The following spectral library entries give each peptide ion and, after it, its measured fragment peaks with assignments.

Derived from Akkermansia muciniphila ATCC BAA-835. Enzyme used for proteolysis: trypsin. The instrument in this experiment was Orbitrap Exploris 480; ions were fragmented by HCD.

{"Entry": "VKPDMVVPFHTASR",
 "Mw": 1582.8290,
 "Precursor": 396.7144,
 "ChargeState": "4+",
 "mz": [104.05, 110.07, 120.08, 129.10, 169.13, 171.15, 175.12, 183.15, 197.13, 201.12, 213.09, 217.13, 230.11, 245.13, 248.15, 249.16, 254.15, 262.15, 266.47, 272.15, 277.15, 280.17, 281.20, 282.18, 284.12, 285.14, 286.15, 297.19, 321.69, 322.19, 325.22, 333.19, 344.13, 350.68, 353.22, 359.69, 364.68, 368.27, 369.21, 378.25, 379.24, 382.19, 399.21, 408.21, 415.20, 434.24, 440.25, 443.20, 444.21, 450.24, 457.75, 472.22, 500.22, 524.29, 553.28, 554.26, 563.33, 571.29, 599.28, 653.34, 670.36, 700.37, 718.36, 815.42],
 "RelativeIntensity": [9, 22, 7, 22, 9, 5, 8, 14, 10, 5, 12, 21, 6, 7, 5, 4, 14, 5, 4, 6, 14, 8, 43, 9, 17, 4, 36, 23, 5, 7, 19, 9, 16, 8, 100, 13, 8, 19, 7, 6, 17, 6, 15, 81, 6, 40, 6, 12, 4, 7, 16, 4, 16, 4, 5, 6, 8, 62, 15, 4, 13, 4, 24, 17],
 "ion": ["immonium M", "immonium H", "immonium F", "", "int. VP-CO", "", "y1", "", "int. VP", "", "int. PD", "", "", "y2-NH3", "", "", "", "y2", "", "", "b5-H2O(2+)", "", "", "", "", "int. FH", "b5(2+)", "", "", "", "b3", "y3", "int. PDM", "y6-H2O(2+)", "", "y6(2+)", "", "", "", "", "", "int. PFH", "y7-H2O(2+)", "y7(2+)", "", "y4", "b4", "int. PDMV", "", "", "y8(2+)", "int. KPDM", "", "", "b5-H2O", "b5-NH3", "", "b5", "", "b6-NH3", "b6", "", "y6", "y7"]}
Certainty: 0.99

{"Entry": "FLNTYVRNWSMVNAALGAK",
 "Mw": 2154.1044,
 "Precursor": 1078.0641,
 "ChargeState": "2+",
 "mz": [110.07, 119.79, 119.83, 119.84, 119.90, 120.08, 129.10, 130.09, 136.08, 147.11, 218.15, 233.16, 261.16, 275.17, 388.26, 459.29, 530.33, 644.37, 698.34, 707.35, 743.45, 756.38, 804.89, 813.40, 840.41, 840.92, 848.92, 849.42, 874.48, 875.93, 876.42, 884.44, 884.93, 894.48, 940.46, 948.48, 956.54, 961.50, 962.52, 1008.52, 1060.55, 1069.08, 1069.56, 1165.54, 1166.55, 1167.57, 1194.60, 1195.59, 1261.65, 1281.62, 1282.64, 1412.69, 1413.67, 1483.74, 1484.78, 1511.74, 1626.83, 1696.85, 1697.81, 1767.87, 1768.87, 1853.99, 1880.96, 1881.96],
 "RelativeIntensity": [16, 17, 14, 40, 20, 29, 76, 17, 10, 41, 30, 19, 13, 100, 82, 51, 29, 40, 12, 13, 16, 12, 10, 24, 18, 15, 47, 55, 11, 12, 13, 10, 14, 17, 12, 18, 12, 20, 14, 16, 10, 13, 56, 17, 17, 10, 21, 13, 10, 19, 12, 23, 22, 14, 12, 32, 11, 12, 15, 17, 23, 11, 14, 21],
 "ion": ["", "", "", "", "", "immonium F", "y1-H2O", "y1-NH3", "immonium Y", "y1", "y2", "a2", "b2", "y3", "y4", "y5", "y6", "y7", "b11-NH3(2+)", "", "y8", "b12(2+)", "b13-NH3(2+)", "b13(2+)", "b14-NH3(2+)", "", "b14(2+)", "b14(2+) 13C", "y9", "b15-NH3(2+)", "", "b15(2+)", "", "b7", "", "", "", "y10", "", "b8", "", "", "parent-NH3(2+)", "", "", "", "b9", "", "y12", "b10", "", "b11", "", "", "", "b12", "", "b14", "", "b15", "b15 13C", "", "b16", "b16 13C"]}
Certainty: 0.99

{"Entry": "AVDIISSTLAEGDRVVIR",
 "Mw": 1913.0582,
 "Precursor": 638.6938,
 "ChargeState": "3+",
 "mz": [110.07, 120.08, 129.10, 143.12, 171.11, 175.12, 199.18, 201.12, 215.10, 227.18, 229.12, 258.11, 271.18, 286.14, 299.17, 321.72, 328.19, 342.20, 354.20, 361.20, 371.23, 399.22, 407.75, 413.24, 472.27, 484.31, 486.34, 507.79, 512.31, 564.33, 574.79, 599.31, 614.85, 642.44, 658.37, 692.88, 693.87, 701.89, 740.42, 749.42, 750.42, 758.43, 781.41, 797.47, 805.09, 814.50, 814.97, 835.48, 863.49, 863.98, 864.47, 866.37, 872.49, 922.02, 926.50, 997.54, 998.53, 1110.64, 1111.63, 1164.54, 1228.65, 1341.74, 1385.75, 1569.86],
 "RelativeIntensity": [2, 3, 4, 53, 25, 10, 2, 15, 3, 1, 5, 1, 1, 53, 1, 4, 1, 2, 1, 2, 13, 15, 5, 2, 1, 2, 1, 3, 2, 4, 1, 1, 7, 5, 20, 3, 1, 100, 1, 5, 1, 97, 1, 3, 1, 2, 28, 2, 3, 5, 2, 3, 100, 1, 3, 5, 2, 2, 1, 1, 2, 1, 1, 1],
 "ion": ["", "", "", "a2", "b2", "y1", "int. II-CO", "int. IS", "int. VD", "int. II", "int. DI", "int. AEG", "y2-NH3", "b3", "", "y5(2+)", "int. VDI", "int. DII", "", "", "a4", "b4", "y7(2+)", "", "y8(2+)", "a5", "y4", "y9(2+)", "b5", "y10(2+)", "", "", "y11(2+)", "y5", "y12(2+)", "y13-H2O(2+)", "", "y13(2+)", "", "y14-H2O(2+)", "", "y14(2+)", "", "y7-NH3", "", "", "y15(2+)", "", "", "", "", "", "y16(2+)", "y17(2+)", "y8-NH3", "y9-NH3", "", "", "", "", "", "", "y13-NH3", ""]}
Certainty: 0.99